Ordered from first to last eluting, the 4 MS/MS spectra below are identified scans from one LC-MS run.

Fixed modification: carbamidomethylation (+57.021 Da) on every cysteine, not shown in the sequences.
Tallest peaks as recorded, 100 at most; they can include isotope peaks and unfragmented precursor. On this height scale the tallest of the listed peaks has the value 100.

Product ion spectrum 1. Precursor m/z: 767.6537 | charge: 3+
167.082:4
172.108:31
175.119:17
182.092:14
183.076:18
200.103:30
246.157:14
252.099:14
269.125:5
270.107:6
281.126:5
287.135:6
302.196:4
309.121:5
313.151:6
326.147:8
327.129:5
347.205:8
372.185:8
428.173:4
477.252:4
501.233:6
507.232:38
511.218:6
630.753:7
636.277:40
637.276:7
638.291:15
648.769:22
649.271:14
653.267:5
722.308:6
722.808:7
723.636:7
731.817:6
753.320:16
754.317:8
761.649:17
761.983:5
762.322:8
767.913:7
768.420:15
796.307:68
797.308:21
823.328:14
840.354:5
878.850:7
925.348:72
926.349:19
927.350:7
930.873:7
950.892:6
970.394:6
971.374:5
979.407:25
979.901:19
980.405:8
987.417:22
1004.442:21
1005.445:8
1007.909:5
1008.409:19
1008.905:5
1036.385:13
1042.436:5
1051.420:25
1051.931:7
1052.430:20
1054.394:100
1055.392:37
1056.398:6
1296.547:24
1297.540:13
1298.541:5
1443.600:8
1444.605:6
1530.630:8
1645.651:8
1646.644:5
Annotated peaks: 175.119 is y(1) | 246.157 is y(2) | 347.205 is y(3) | 507.232 is y(4) | 636.277 is y(5) | 796.307 is y(6) | 925.348 is y(7) | 1054.394 is y(8) | 1296.547 is y(9) | 648.769 is y(9)++ | 1443.600 is y(10) | 722.308 is y(10)++ | 1530.630 is y(11) | 1645.651 is y(12) | 823.328 is y(12)++ | 930.873 is y(14)++ | 979.407 is y(15)++ | 1007.909 is y(16)++ | 1051.420 is y(17)++ | 200.103 is b(2) | 287.135 is b(3) | 753.320 is b(13)++ | 1036.385 is y(8)-H2O | 878.850 is y(13)-NH3++ | 970.394 is y(15)-H2O++ | 1042.436 is y(17)-H2O++ | 182.092 is b(2)-H2O | 183.076 is b(2)-NH3 | 269.125 is b(3)-H2O | 270.107 is b(3)-NH3 | 326.147 is b(4)-H2O | 327.129 is b(4)-NH3 | 511.218 is b(6)-NH3 | 638.291 is b(7)-H2O | 840.354 is b(9)-H2O | 987.417 is b(10)-H2O | 172.108 is a(2) | 761.649 is prec-H2O+++ | 313.151 is internal PSQ | 372.185 is internal K(gg)E | 501.233 is internal K(gg)EE | 637.276 is y(5) isotope | 649.271 is y(9)++ isotope | 722.808 is y(10)++ isotope | 761.983 is prec-H2O+++ isotope | 762.322 is prec-H2O+++ 2nd isotope | 797.308 is y(6) isotope | 926.349 is y(7) isotope | 927.350 is y(7) 2nd isotope | 979.901 is y(15)++ isotope | 980.405 is y(15)++ 2nd isotope | 1055.392 is y(8) isotope | 1056.398 is y(8) 2nd isotope | 1297.540 is y(9) isotope | 1298.541 is y(9) 2nd isotope | 1444.605 is y(10) isotope | 1646.644 is y(12) isotope
Assignment: QASGPSQDSFK(gg)EECECTAR
Confidence: confident, 99%
PTMs: a diglycine remnant of ubiquitin on K11
Molecular formula: C90H141N29O38S2
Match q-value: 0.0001
Protein match: Thiosulfate sulfurtransferase/rhodanese-like domain-containing protein 2 (Tstd2, Q3U269)

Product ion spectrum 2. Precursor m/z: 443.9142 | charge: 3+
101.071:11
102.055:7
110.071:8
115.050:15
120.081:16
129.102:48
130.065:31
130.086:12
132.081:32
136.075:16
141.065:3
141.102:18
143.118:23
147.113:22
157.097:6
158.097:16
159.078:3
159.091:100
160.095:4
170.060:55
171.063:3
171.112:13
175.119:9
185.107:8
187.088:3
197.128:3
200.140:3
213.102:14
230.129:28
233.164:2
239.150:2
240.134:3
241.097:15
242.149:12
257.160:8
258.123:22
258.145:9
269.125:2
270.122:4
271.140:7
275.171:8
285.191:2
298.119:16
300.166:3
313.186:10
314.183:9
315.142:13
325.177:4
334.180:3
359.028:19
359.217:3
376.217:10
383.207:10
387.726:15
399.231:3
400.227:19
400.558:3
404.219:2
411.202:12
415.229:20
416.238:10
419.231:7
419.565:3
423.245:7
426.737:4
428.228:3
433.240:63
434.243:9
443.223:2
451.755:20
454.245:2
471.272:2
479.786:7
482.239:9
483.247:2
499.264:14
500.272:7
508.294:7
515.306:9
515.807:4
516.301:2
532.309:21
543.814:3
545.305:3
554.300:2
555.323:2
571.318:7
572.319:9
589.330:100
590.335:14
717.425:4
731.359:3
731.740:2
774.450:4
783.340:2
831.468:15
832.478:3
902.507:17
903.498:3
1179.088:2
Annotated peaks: 147.113 is y(1) | 275.171 is y(2) | 376.217 is y(3) | 433.240 is y(4) | 532.309 is y(5) | 589.330 is y(6) | 831.468 is y(7) | 416.238 is y(7)++ | 902.507 is y(8) | 451.755 is y(8)++ | 508.294 is y(9)++ | 572.319 is y(11)++ | 258.123 is b(2) | 315.142 is b(3) | 428.228 is b(4) | 499.264 is b(5) | 129.102 is y(1)-H2O | 130.086 is y(1)-NH3 | 257.160 is y(2)-H2O | 258.145 is y(2)-NH3 | 415.229 is y(4)-H2O | 571.318 is y(6)-H2O | 230.129 is a(2) | 471.272 is a(5) | 143.118 is internal GI-CO | 157.097 is internal GV | 171.112 is internal GI | 242.149 is internal AGI | 300.166 is internal K(gg)G | 313.186 is internal AGIA | 314.183 is internal AK(gg) | 399.231 is internal K(gg)GV | 101.071 is Q immonium | 159.091 is W immonium | 160.095 is W immonium isotope | 434.243 is y(4) isotope | 500.272 is b(5) isotope | 590.335 is y(6) isotope | 832.478 is y(7) isotope
Assignment: WAGIAK(gg)GVGTQK
Confidence: confident, 99%
PTMs: a diglycine remnant of ubiquitin on K6
Molecular formula: C59H96N18O17
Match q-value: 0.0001
Protein match: Protein DDI1 homolog 2 (Ddi2, A2ADY9)

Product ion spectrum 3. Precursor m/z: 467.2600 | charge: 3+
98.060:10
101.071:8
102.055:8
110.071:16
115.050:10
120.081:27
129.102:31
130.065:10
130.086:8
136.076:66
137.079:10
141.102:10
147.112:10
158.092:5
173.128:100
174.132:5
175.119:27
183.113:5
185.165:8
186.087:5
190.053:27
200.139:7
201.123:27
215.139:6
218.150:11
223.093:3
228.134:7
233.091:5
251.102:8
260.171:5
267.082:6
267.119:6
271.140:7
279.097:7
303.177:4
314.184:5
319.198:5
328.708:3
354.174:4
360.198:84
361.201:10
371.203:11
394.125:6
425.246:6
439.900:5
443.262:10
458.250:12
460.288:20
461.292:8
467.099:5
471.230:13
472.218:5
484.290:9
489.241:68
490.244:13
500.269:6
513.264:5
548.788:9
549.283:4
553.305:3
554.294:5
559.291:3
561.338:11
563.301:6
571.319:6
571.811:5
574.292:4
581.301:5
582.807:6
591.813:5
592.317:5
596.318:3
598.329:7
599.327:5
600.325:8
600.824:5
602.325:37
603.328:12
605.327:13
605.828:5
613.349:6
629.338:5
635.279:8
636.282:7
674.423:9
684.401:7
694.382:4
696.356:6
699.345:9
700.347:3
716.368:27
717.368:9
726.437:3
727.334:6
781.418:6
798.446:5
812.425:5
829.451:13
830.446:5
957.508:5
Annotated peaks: 175.119 is y(1) | 303.177 is y(2) | 360.198 is y(3) | 489.241 is y(4) | 602.325 is y(5) | 716.368 is y(6) | 829.451 is y(7) | 957.508 is y(8) | 600.325 is y(9)++ | 201.123 is b(2) | 443.262 is b(3) | 571.319 is b(4) | 684.401 is b(5) | 798.446 is b(6) | 158.092 is y(1)-NH3 | 471.230 is y(4)-H2O | 472.218 is y(4)-NH3 | 699.345 is y(6)-NH3 | 812.425 is y(7)-NH3 | 591.813 is y(9)-NH3++ | 183.113 is b(2)-H2O | 425.246 is b(3)-H2O | 553.305 is b(4)-H2O | 554.294 is b(4)-NH3 | 781.418 is b(6)-NH3 | 173.128 is a(2) | 186.087 is internal GQ | 200.139 is internal LN-CO | 228.134 is internal LN | 371.203 is internal K(gg)Q | 484.290 is internal LK(gg)Q | 598.329 is internal K(gg)QLN | 101.071 is Q immonium | 102.055 is E immonium | 174.132 is a(2) isotope | 361.201 is y(3) isotope | 490.244 is y(4) isotope | 592.317 is y(9)-NH3++ isotope | 599.327 is internal K(gg)QLN isotope | 600.824 is y(9)++ isotope | 603.328 is y(5) isotope | 700.347 is y(6)-NH3 isotope | 717.368 is y(6) isotope
Assignment: SLK(gg)QLNLEGQR
Confidence: confident, 99%
PTMs: a diglycine remnant of ubiquitin on K3
Molecular formula: C58H102N20O20
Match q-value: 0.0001
Protein match: Toll-like receptor 13 (Tlr13, Q6R5N8)

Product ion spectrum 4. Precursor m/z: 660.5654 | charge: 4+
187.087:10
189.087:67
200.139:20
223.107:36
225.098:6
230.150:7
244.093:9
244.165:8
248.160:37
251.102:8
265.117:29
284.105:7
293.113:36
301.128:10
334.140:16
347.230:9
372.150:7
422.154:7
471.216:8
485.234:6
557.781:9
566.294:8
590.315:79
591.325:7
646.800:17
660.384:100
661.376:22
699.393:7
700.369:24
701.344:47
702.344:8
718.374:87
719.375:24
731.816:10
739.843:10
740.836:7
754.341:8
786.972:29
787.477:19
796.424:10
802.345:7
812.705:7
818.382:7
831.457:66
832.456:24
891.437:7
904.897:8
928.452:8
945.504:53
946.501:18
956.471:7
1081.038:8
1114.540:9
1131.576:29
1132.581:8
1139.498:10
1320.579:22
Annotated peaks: 248.160 is y(2) | 347.230 is y(3) | 590.315 is y(5) | 718.374 is y(6) | 831.457 is y(7) | 945.504 is y(8) | 1131.576 is y(9) | 566.294 is y(9)++ | 189.087 is b(2) | 904.897 is b(14)++ | 230.150 is y(2)-H2O | 700.369 is y(6)-H2O | 701.344 is y(6)-NH3 | 557.781 is y(9)-NH3++ | 334.140 is b(3)-H2O | 223.107 is internal SY-CO | 244.093 is internal NE | 251.102 is internal SY | 265.117 is internal YE-CO | 293.113 is internal YE | 301.128 is internal WN | 372.150 is internal QNE | 422.154 is internal YEE | 471.216 is internal QNEV | 485.234 is internal LQNE | 702.344 is y(6)-NH3 isotope | 719.375 is y(6) isotope | 832.456 is y(7) isotope | 946.501 is y(8) isotope | 1132.581 is y(9) isotope
Assignment: TSYEEFTHK(gg)DGVWNLQNEVTK
Confidence: probable, 90%
PTMs: a diglycine remnant of ubiquitin on K9
Molecular formula: C116H171N31O40
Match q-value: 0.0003
Protein match: Pre-mRNA-processing-splicing factor 8 (Prpf8, Q99PV0)

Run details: This sample is of Mus musculus origin. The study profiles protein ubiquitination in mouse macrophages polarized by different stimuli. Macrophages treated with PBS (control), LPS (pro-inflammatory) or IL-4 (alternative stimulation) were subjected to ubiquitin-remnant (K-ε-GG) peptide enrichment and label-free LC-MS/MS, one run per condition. Experimental condition: material: macrophages; treatment: interleukin-4; extract: K-ε-GG ubiquitin remnant peptide enrichment. The peptides result from digestion with trypsin. Fragmentation was carried out by HCD, with Q Exactive as the instrument.